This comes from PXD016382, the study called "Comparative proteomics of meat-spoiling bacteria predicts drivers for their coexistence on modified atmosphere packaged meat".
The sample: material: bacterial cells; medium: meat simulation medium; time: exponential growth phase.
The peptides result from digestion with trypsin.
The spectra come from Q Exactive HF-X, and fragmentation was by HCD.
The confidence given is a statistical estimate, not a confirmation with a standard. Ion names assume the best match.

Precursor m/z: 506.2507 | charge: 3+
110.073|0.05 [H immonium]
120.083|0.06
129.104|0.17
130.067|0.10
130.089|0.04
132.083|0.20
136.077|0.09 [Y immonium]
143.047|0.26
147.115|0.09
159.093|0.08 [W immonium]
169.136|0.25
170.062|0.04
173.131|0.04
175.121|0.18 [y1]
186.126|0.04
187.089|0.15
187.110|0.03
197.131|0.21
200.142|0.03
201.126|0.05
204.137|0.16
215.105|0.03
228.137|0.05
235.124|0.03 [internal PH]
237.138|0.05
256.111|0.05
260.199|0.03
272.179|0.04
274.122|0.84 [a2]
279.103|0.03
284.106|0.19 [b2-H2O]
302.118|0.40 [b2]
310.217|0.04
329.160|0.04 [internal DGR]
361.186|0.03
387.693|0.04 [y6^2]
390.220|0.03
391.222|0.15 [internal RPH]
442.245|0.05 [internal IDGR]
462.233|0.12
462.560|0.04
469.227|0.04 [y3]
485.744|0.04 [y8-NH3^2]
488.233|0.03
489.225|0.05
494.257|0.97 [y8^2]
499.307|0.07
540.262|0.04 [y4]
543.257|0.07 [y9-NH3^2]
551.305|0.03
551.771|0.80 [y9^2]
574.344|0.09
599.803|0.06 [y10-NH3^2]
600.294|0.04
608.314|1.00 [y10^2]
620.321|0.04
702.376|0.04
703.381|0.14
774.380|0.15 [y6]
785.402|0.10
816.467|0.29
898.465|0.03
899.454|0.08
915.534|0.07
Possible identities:
* DWIDGRPHAYMR (very strong)
Mods: none
Theoretical neutral mass: 1515.7041 Da
Precursor error: +17.2 ppm
Backbone bonds with an ion: 7 of 11
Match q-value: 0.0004
Species: Leuconostoc gelidum